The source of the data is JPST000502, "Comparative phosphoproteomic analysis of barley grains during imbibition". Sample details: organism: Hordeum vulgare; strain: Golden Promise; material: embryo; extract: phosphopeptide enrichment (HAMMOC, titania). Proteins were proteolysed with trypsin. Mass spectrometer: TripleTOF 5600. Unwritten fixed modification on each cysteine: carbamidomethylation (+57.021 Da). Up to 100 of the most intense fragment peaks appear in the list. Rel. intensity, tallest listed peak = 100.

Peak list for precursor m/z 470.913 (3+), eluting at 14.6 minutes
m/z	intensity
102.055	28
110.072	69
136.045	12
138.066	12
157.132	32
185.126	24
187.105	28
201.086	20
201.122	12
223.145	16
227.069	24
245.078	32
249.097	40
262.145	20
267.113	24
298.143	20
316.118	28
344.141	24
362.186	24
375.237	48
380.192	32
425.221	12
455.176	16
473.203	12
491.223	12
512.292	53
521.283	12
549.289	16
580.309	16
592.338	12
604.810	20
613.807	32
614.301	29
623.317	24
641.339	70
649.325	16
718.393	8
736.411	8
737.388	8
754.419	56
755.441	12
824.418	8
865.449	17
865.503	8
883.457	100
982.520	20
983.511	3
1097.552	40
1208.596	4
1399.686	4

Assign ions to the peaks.
y3 +ISR (375.24); y4 +H (512.29); y5 +E (641.34); y6 +L (754.42); y7 +E (883.46); y8 +V (982.52); y9 +D (1097.55); y9++ (549.29); y10++ +E (613.81); y11++ +A (649.33); b2 +LA (185.13); y5-H2O (623.32); y6-H2O (736.41); y6-NH3 (737.39); y7-H2O (865.45); y10-H2O (1208.60); y10-H2O++ (604.81); a2 (157.13); internal AE (201.09); internal IS (201.12); internal ED (245.08); internal LEH (380.19); immonium E (102.06); immonium H (110.07)

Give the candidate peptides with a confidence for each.
LAEDVELEHISR, very high, 99%